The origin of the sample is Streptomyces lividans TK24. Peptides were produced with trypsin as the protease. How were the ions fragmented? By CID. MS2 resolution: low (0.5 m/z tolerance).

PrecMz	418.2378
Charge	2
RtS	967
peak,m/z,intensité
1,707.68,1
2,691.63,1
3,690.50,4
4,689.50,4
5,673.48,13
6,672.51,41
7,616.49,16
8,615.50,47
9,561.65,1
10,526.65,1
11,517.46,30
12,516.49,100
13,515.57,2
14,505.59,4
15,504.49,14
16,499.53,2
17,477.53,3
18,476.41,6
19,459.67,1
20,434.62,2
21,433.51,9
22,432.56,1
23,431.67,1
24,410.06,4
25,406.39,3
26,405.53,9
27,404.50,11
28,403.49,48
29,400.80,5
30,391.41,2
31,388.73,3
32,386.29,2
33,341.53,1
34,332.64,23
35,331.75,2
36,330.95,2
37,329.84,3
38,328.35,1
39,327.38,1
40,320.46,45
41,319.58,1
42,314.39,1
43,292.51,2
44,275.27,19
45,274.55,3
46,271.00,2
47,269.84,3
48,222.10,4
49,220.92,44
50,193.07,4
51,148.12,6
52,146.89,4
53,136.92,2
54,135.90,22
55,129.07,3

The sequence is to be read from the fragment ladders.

Precursor at m/z 418.2378 and 2+, hence neutral mass 834.461 Da.

y series (read from the C-terminus; start 19.018, water plus a proton):
y2 275.27: +256.25 = perhaps K/Q + K/Q
y ion 403.49: +128.22 = a gap that may be K/Q, or A + G (this step gives no order)
y ion 516.49: +113.00 = L/I
y ion 615.50: +99.01 = V
y ion 672.51: +57.01 = G
Gap from the last y ion to MH+: 162.96 = Y

b ions: N-terminus first, starting mass one proton (1.007):
b ion 320.46: +319.45 = a gap that may be R + Y (this step gives no order)
b ion 433.51: +113.05 = L/I
b ion 504.49: +70.98 = A
b ion 689.50: +185.01 = a gap that may be A + N, or G + K/Q (this step gives no order)
Last b ion to whole peptide (MH+, less water): 127.96 = K/Q

Between the cleavages of b 504.49 and y 275.27, by the precursor mass: 56.72 = G
Between the cleavages of b 689.50 and y 275.27, by the precursor mass: 128.29 = K/Q

Match: YGVLAGQK, calculated mass 834.460 Da. The ladders do not distinguish L from I or K from Q.

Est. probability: 99%
Peak annotations: 275.27 = y2 +QK | 403.49 = y4 +AG | 516.49 = y5 +L | 615.50 = y6 +V | 672.51 = y7 +G | 320.46 = b3 +YGV | 433.51 = b4 +L | 504.49 = b5 +A | 689.50 = b7 +GQ | 386.29 = y4-NH3 | 476.41 = a5 | 404.50 = y4 isotope | 434.62 = b4 isotope | 505.59 = b5 isotope | 517.46 = y5 isotope | 616.49 = y6 isotope | 673.48 = y7 isotope